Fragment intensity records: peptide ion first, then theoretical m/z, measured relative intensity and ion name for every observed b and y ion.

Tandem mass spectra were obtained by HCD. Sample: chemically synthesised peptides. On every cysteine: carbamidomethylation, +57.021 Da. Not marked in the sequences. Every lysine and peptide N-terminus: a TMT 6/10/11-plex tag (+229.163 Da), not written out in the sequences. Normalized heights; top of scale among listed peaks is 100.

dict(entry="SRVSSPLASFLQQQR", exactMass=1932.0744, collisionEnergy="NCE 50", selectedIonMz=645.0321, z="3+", x=[175.119, 237.155, 286.690, 303.178, 317.202, 330.206, 373.722, 422.248, 431.236, 473.303, 478.790, 514.309, 557.825, 559.295, 572.372, 659.404, 672.379, 746.436, 819.447, 843.489, 906.479, 956.573, 977.516, 1027.610, 1090.600, 1114.642, 1187.653], intensity=[100, 72, 5, 24, 26, 14, 26, 34, 16, 19, 62, 46, 28, 32, 2, 10, 32, 15, 14, 6, 20, 12, 18, 4, 5, 6, 5], annotation=["y1", "b2++", "b3++", "y2", "b1", "b4++", "b5++", "b6++", "y3", "b2", "b7++", "b8++", "b9++", "y4", "b3", "b4", "y5", "b5", "y6", "b6", "y7", "b7", "y8", "b8", "y9", "b9", "y10"])

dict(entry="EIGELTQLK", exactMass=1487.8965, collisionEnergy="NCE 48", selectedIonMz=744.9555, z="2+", x=[359.213, 376.276, 472.297, 489.360, 529.318, 617.418, 658.361, 718.466, 771.445, 831.550, 872.493, 1000.551], intensity=[100, 43, 17, 19, 25, 6, 57, 9, 17, 3, 6, 3], annotation=["b1", "y1", "b2", "y2", "b3", "y3", "b4", "y4", "b5", "y5", "b6", "b7"])

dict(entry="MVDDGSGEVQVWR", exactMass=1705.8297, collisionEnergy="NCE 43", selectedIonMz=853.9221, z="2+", x=[175.119, 361.211, 460.279, 575.306, 588.325, 687.394, 690.333, 747.354, 834.386, 873.458, 891.408, 960.490, 1017.511, 1020.451, 1119.519, 1132.538, 1247.565, 1346.634], intensity=[89, 100, 33, 36, 6, 19, 33, 9, 10, 4, 17, 1, 34, 33, 7, 11, 5, 3], annotation=["y1", "b1", "b2", "b3", "y4", "y5", "b4", "b5", "b6", "y7", "b7", "y8", "y9", "b8", "b9", "y10", "y11", "y12"])

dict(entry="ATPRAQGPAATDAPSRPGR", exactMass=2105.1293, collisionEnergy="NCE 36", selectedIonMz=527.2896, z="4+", x=[175.119, 301.207, 328.208, 329.193, 335.193, 370.712, 399.211, 402.255, 456.267, 514.268, 540.312, 549.786, 575.830, 598.313, 626.354, 626.823, 644.680, 669.379, 683.867, 690.853, 719.386, 726.371, 740.416], intensity=[6, 3, 2, 7, 8, 100, 2, 7, 6, 2, 9, 2, 7, 5, 3, 7, 2, 6, 60, 1, 3, 2, 1], annotation=["y1", "b1", "b4++", "y3", "y6++", "y7++", "y12+++", "b2", "b7++", "y10++", "b9++", "y11++", "b10++", "y12++", "b11++", "y13++", "b18+++", "y6", "b12++", "y14++", "b13++", "y15++", "y7"])

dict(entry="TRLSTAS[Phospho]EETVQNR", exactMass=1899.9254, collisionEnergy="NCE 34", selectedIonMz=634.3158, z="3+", x=[175.119, 244.163, 289.162, 344.221, 394.745, 417.220, 430.264, 516.289, 617.337, 642.805, 746.379, 806.893, 875.422], intensity=[94, 32, 12, 30, 37, 55, 75, 39, 100, 23, 52, 17, 54], annotation=["y1", "b2++", "y2", "b4++", "b5++", "y3", "b6++", "y4", "y5", "b9++", "y6", "b12++", "y7"])

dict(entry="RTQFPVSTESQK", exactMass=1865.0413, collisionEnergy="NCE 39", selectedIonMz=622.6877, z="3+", x=[193.639, 244.163, 252.671, 296.187, 308.192, 376.276, 381.727, 386.271, 430.253, 479.787, 487.319, 504.334, 523.303, 552.809, 573.827, 591.366, 615.378, 638.348, 681.864, 690.372, 720.409, 745.894, 762.446, 821.457, 859.499, 908.489, 958.567, 1007.557, 1045.599, 1104.610, 1275.689], intensity=[4, 12, 3, 2, 24, 82, 31, 8, 100, 39, 28, 38, 22, 4, 12, 96, 12, 17, 4, 3, 34, 2, 21, 18, 3, 37, 6, 5, 3, 6, 3], annotation=["b1++", "b2++", "y2++", "y3++", "b3++", "y1", "b4++", "b1", "b5++", "b6++", "b2", "y2", "b7++", "y8++", "b8++", "y3", "b3", "b9++", "b10++", "y10++", "y4", "b11++", "b4", "y5", "b5", "y6", "b6", "y7", "b7", "y8", "b9"])

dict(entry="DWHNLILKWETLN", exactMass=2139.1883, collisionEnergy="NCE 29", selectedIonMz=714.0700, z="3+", x=[133.061, 246.145, 334.671, 345.197, 347.193, 391.693, 448.235, 476.235, 504.777, 531.276, 561.319, 623.374, 662.314, 668.335, 739.948, 782.378, 832.987, 895.462, 897.509, 898.506, 948.033, 1004.575, 1019.572, 1132.656, 1245.740, 1358.824], intensity=[8, 6, 13, 8, 4, 94, 100, 2, 34, 3, 9, 1, 4, 10, 50, 3, 10, 2, 16, 5, 6, 2, 12, 17, 7, 1], annotation=["y1", "y2", "b3++", "b1", "y3", "b4++", "b5++", "y4", "b6++", "b2", "b7++", "y8++", "y5", "b3", "b8++", "b4", "b9++", "b5", "b10++", "y12++", "b11++", "b12++", "y6", "y7", "y8", "y9"])

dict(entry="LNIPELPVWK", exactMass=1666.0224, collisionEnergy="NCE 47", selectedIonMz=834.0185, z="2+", x=[343.254, 376.276, 457.297, 562.355, 570.381, 661.423, 667.434, 758.476, 796.477, 871.560, 909.561, 1097.656], intensity=[65, 30, 100, 23, 17, 3, 1, 14, 9, 2, 2, 2], annotation=["b1", "y1", "b2", "y2", "b3", "y3", "b4", "y4", "b5", "y5", "b6", "y7"])

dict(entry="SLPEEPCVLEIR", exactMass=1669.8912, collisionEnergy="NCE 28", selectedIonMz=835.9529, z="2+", x=[175.119, 288.203, 317.202, 417.246, 430.286, 530.330, 621.313, 629.398, 656.382, 677.855, 785.424, 886.482, 1015.524, 1042.508, 1141.576, 1144.567, 1241.620, 1254.660, 1354.703, 1383.703, 1496.787], intensity=[19, 50, 35, 4, 100, 3, 5, 2, 16, 4, 50, 51, 13, 5, 8, 6, 87, 7, 9, 20, 7], annotation=["y1", "y2", "b1", "y3", "b2", "y4", "y10++", "y5", "b4", "y11++", "b5", "y7", "y8", "b7", "b8", "y9", "y10", "b9", "y11", "b10", "b11"])